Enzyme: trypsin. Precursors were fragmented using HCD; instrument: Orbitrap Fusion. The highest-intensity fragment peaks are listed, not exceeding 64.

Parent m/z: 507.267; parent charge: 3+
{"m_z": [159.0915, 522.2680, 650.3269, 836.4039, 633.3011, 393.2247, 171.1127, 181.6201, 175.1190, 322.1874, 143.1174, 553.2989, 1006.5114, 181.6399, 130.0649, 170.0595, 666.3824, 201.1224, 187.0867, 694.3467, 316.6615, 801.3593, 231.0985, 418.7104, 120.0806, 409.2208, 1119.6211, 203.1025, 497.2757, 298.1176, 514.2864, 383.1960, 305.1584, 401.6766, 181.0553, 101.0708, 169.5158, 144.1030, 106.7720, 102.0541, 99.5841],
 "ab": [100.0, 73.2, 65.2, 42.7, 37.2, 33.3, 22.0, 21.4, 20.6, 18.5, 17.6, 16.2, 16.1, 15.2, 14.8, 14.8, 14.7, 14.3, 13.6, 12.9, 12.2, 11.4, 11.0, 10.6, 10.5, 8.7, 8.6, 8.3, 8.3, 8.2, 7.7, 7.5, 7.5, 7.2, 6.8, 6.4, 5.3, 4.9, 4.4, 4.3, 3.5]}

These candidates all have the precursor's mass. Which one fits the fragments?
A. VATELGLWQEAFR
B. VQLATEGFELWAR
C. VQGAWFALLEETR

A. How many b and y ions does each candidate match? 10 for A, 1 for B and 1 for C.

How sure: firm
Marked peaks:
immonium Q 101.0708
immonium E 102.0541
immonium F 120.0806
a2 143.1174
immonium W 159.0915
b2 171.1127
y1 175.1190
int. TE-28 203.1025
int. TE 231.0985
y2-17 305.1584
y5-18^2 316.6615
y2 322.1874
b4-18 383.1960
y3 393.2247
y6^2 418.7104
b5 514.2864
y4 522.2680
b6-18 553.2989
y5-17 633.3011
y5 650.3269
b7-18 666.3824
y6 836.4039
y8 1006.5114